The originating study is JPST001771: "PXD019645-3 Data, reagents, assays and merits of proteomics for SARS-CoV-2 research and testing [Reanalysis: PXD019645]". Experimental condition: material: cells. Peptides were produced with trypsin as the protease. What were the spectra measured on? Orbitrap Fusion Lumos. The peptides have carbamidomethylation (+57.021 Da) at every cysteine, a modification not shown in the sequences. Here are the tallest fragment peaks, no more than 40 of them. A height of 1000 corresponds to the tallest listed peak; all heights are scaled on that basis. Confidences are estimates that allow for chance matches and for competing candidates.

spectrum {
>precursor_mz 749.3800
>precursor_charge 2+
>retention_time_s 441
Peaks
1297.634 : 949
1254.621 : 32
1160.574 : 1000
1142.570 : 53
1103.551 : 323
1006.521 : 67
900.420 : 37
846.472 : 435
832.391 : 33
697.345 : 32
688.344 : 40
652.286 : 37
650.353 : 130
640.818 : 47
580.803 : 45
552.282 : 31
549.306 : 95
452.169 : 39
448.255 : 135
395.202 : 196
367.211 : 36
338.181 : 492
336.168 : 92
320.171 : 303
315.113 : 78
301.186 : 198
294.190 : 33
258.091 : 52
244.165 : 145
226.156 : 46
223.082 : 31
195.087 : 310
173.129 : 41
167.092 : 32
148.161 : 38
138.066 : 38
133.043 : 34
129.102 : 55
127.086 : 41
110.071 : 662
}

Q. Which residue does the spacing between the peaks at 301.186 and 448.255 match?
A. The two peaks differ by 147.069; this matches phenylalanine (F), residue mass 147.068.

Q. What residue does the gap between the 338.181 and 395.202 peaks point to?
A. For a gap of 57.021, the match is glycine (G), with residue mass 57.021.

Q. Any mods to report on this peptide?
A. No, none to report.

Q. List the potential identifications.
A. SLHGPCPVTTFGPK
Estimated probability: 99%

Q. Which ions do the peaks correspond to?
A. y11+ = 1160.574, y12+ = 1297.634, immonium H = 110.071, b3+ = 338.181, y8+ = 846.472, y10+ = 1103.551, int. HG = 195.087, b3-H2O+ = 320.171, y3+ = 301.186, b4+ = 395.202, y2+ = 244.165, y4+ = 448.255, y6+ = 650.353, y5+ = 549.306, int. GPC = 315.113, y1-H2O+ = 129.102, y11-H2O+ = 1142.570, int. PC = 258.091, y12-NH3++ = 640.818, y2-H2O+ = 226.156, a2+ = 173.129, int. HGPC = 452.169, b6+ = 652.286, a4+ = 367.211, immonium C(cam) = 133.043, y13-NH3++ = 697.345, int. HG-CO = 167.092, y10++ = 552.282